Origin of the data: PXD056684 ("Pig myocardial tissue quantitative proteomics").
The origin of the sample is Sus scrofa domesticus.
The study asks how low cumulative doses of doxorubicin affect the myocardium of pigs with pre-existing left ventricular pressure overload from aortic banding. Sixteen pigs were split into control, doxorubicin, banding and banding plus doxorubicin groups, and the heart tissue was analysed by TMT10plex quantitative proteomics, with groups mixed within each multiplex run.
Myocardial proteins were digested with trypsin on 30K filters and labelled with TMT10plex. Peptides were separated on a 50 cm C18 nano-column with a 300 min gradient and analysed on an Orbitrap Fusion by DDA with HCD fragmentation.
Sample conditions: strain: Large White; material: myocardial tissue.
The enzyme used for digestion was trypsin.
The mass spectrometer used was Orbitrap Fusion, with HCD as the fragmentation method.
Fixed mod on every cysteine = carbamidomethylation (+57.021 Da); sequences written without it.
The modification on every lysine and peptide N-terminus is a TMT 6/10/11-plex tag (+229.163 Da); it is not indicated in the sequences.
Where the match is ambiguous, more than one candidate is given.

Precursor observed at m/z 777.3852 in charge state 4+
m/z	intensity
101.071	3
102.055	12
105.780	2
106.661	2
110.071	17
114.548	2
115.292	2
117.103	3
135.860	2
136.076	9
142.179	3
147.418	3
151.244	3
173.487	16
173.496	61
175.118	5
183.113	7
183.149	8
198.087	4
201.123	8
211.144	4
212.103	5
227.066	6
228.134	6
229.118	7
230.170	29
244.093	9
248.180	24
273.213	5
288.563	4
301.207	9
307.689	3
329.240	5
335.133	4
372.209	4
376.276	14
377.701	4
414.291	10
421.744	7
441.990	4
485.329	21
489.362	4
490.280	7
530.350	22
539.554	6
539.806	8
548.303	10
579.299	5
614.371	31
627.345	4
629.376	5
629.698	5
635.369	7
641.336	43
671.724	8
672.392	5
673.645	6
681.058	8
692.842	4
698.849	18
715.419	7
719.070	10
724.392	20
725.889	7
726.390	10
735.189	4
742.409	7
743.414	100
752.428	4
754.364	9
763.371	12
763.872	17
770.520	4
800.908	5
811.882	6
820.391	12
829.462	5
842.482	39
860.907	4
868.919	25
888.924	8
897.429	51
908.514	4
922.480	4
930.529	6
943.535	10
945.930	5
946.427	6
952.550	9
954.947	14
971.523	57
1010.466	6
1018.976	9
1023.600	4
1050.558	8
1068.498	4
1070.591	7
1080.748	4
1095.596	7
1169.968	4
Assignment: ALAEEVEVQDGPNEDGEMFMRPGK (99%)
Modifications: only the fixed ones
Chemical formula: C127[13C]8H214N32[15N]2O45S2
Calculated mass: 3105.5153 Da
Mass error: -1.2 ppm
Explained intensity: 61%
Backbone bonds with an ion: 18 of 23
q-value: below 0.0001
Measured neutral mass: 3105.512 Da
Order not fixed by the main ion series: G16-E17, M18-R21, P22-G23
Marked peaks: [(101.071, "immonium Q"), (102.055, "immonium E"), (201.123, "internal EV-CO"), (212.103, "internal PN"), (228.134, "internal VQ"), (229.118, "internal EV"), (230.170, "whole tag"), (244.093, "internal QD"), (273.213, "a1"), (301.207, "b1"), (376.276, "y1"), (414.291, "b2"), (485.329, "b3"), (530.350, "y3"), (548.303, "y7++"), (614.371, "b4"), (641.336, "y9++"), (698.849, "y10++"), (715.419, "a5"), (743.414, "b5"), (754.364, "y11-H2O++"), (763.371, "y11++"), (763.872, "y11++ isotope"), (811.882, "y12-NH3++"), (820.391, "y12++"), (842.482, "b6"), (868.919, "y13++"), (888.924, "y14-NH3++"), (897.429, "y14++"), (943.535, "a7"), (945.930, "y15-H2O++"), (946.427, "y15-NH3++"), (954.947, "y15++"), (971.523, "b7"), (1010.466, "y16-NH3++"), (1018.976, "y16++"), (1068.498, "y17++"), (1070.591, "b8"), (1095.596, "y7")]